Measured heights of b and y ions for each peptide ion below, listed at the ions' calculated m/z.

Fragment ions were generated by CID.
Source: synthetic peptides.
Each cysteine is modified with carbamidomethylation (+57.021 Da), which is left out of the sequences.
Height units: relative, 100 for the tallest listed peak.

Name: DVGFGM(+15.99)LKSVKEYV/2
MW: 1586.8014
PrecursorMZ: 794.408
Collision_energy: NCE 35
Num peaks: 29
272.124 8 b3
281.150 8 y2
410.192 4 y3
419.193 6 b4
426.745 10 y7++
476.214 2 b5
538.287 22 y4
556.805 4 y9++
585.315 8 y10++
589.816 8 b11++
623.249 10 b6
637.356 10 y5
654.337 58 b12++
658.850 30 y11++
687.360 74 y12++
724.388 20 y6
735.869 82 b13++
736.333 100 b7
852.483 16 y7
864.428 6 b8
951.460 8 b9
965.567 12 y8
1050.529 32 b10
1112.602 4 y9
1169.623 14 y10
1178.624 20 b11
1307.666 8 b12
1316.692 2 y11
1373.713 40 y12

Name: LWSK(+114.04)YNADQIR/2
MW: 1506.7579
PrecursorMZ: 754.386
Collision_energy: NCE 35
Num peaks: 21
288.203 7 y2
300.171 15 b2
387.203 3 b3
416.262 23 y3
531.289 28 y4
561.289 12 y8++
602.326 24 y5
604.805 100 y9++
610.788 8 b9++
629.341 13 b4
697.844 42 y10++
716.369 53 y6
792.404 18 b5
879.432 82 y7
906.447 9 b6
977.484 12 b7
1092.511 13 b8
1121.570 17 y8
1208.602 49 y9
1220.569 5 b9
1333.654 9 b10

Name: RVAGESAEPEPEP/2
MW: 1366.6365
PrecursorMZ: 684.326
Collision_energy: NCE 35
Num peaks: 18
245.113 1 y2
342.166 22 y3
384.235 2 b4
513.278 8 b5
513.746 8 b10++
562.273 2 b11++
568.261 39 y5
600.310 2 b6
626.794 100 b12++
671.347 8 b7
697.304 2 y6
800.390 52 b8
855.373 2 y8
897.442 2 b9
984.416 2 y9
1026.485 59 b10
1123.538 3 b11
1252.580 15 b12

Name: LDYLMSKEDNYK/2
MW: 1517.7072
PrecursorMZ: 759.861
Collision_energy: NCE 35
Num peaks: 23
229.118 1 b2
310.176 3 y2
392.182 19 b3
424.219 11 y3
505.266 5 b4
507.732 5 y8++
539.246 8 y4
564.274 7 y9++
636.306 8 b5
645.805 100 y10++
668.289 14 y5
703.319 7 y11++
723.338 2 b6
796.384 11 y6
851.433 2 b7
883.416 43 y7
980.476 6 b8
1014.456 47 y8
1095.503 13 b9
1127.540 11 y9
1209.546 5 b10
1290.604 2 y10
1372.609 6 b11

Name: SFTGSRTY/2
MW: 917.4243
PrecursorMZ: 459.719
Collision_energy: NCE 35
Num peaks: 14
182.081 16 y1
235.108 38 b2
283.129 6 y2
336.155 16 b3
342.669 15 y6++
369.182 7 b7++
393.177 2 b4
416.203 3 y7++
439.230 3 y3
526.262 6 y4
583.283 31 y5
636.310 6 b6
684.331 100 y6
737.358 19 b7

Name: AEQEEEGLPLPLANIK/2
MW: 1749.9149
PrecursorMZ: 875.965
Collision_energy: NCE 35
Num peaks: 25
329.146 1 b3
374.240 3 y3
445.277 5 y4
458.188 2 b4
558.361 1 y5
587.231 3 b5
655.414 44 y6
716.273 8 b6
768.498 3 y7
773.295 6 b7
775.925 3 y14++
840.446 2 y15++
865.551 100 y8
886.379 23 b8
978.635 8 y9
983.432 2 b9
1035.656 22 y10
1096.516 25 b10
1164.699 9 y11
1293.741 3 y12
1306.652 5 b12
1377.690 3 b13
1422.784 2 y13
1491.733 2 b14
1604.817 2 b15

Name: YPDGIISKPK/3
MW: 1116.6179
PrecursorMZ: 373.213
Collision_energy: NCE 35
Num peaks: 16
147.113 6 y1
230.150 2 y4++
244.166 3 y2
261.123 4 b2
286.692 9 y5++
343.234 1 y6++
429.258 19 y8++
433.172 2 b4
437.737 1 b8++
459.293 25 y4
477.785 100 y9++
486.263 2 b9++
546.256 19 b5
572.377 9 y5
659.340 1 b6
742.482 1 y7

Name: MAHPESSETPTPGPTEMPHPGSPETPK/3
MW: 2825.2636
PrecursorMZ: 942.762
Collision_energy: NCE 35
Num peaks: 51
327.139 1 b6++
340.144 10 b3
345.213 2 y3
523.767 3 y10++
566.239 2 b5
571.309 3 y5
584.751 2 b11++
589.287 1 y11++
653.271 3 b6
658.341 6 y6
661.788 3 b13++
704.332 2 y13++
710.314 1 b14++
715.362 3 y7
740.303 2 b7
752.859 11 y14++
760.838 1 b15++
781.369 3 y15++
812.415 26 y8
825.359 1 b16++
829.896 100 y16++
869.346 33 b8
880.420 6 y17++
890.879 8 b17++
928.946 26 y18++
970.393 13 b9
979.470 4 y19++
1007.935 16 b19++
1043.991 2 y20++
1046.526 20 y10
1067.446 1 b10
1087.507 5 y21++
1128.488 6 b22++
1131.023 2 y22++
1168.494 31 b11
1177.015 3 b23++
1177.567 6 y11
1195.544 8 y23++
1241.536 9 b24++
1244.071 80 y24++
1292.060 22 b25++
1306.610 3 y12
1312.600 1 y25++
1322.568 4 b13
1340.586 3 b26++
1407.657 1 y13
1504.710 2 y14
1561.732 4 y15
1649.711 2 b16
1658.784 5 y16
1780.752 2 b17

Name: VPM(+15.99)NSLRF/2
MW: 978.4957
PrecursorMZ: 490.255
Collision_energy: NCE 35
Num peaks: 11
197.128 1 b2
322.187 2 y2
392.195 4 y6++
407.716 6 b7++
435.271 2 y3
440.721 100 y7++
458.207 37 b4
522.303 2 y4
636.346 5 y5
783.382 6 y6
880.435 2 y7

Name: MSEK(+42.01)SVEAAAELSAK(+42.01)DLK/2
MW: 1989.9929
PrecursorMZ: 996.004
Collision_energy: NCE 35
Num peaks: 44
348.122 1 b3
375.224 18 y3
508.785 1 y9++
518.228 9 b4
523.745 2 b10++
544.303 2 y10++
545.329 25 y4
579.822 2 y11++
588.266 2 b11++
605.260 6 b5
616.366 45 y5
644.808 5 b12++
688.324 2 b13++
693.877 5 y13++
703.398 99 y6
704.328 43 b6
723.843 3 b14++
737.393 5 y14++
808.895 11 b15++
816.483 53 y7
822.446 11 y15++
833.371 14 b7
866.409 2 b16++
886.967 20 y16++
904.408 24 b8
922.951 9 b17++
930.483 4 y17++
945.525 76 y8
975.445 39 b9
1016.562 100 y9
1046.482 19 b10
1087.599 75 y10
1158.636 61 y11
1175.525 26 b11
1287.679 74 y12
1288.609 92 b12
1375.641 20 b13
1386.747 14 y13
1446.678 5 b14
1473.780 23 y14
1616.784 17 b15
1643.885 2 y15
1731.811 8 b16
1844.895 4 b17

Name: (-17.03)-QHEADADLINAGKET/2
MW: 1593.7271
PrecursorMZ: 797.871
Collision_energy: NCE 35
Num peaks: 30
249.108 11 y2
377.203 5 y3
378.141 14 b3
434.225 13 y4
449.178 14 b4
488.722 1 b9++
505.262 12 y5
516.272 1 y10++
545.744 3 b10++
564.205 34 b5
581.262 2 b11++
609.773 2 b12++
619.305 59 y6
635.242 16 b6
673.825 5 y13++
732.389 26 y7
738.342 100 b14++
742.355 2 y14++
750.269 46 b7
845.473 25 y8
863.353 48 b8
960.500 21 y9
976.437 50 b9
1031.537 22 y10
1090.480 20 b10
1146.564 15 y11
1161.517 34 b11
1217.601 13 y12
1218.539 17 b12
1346.643 13 y13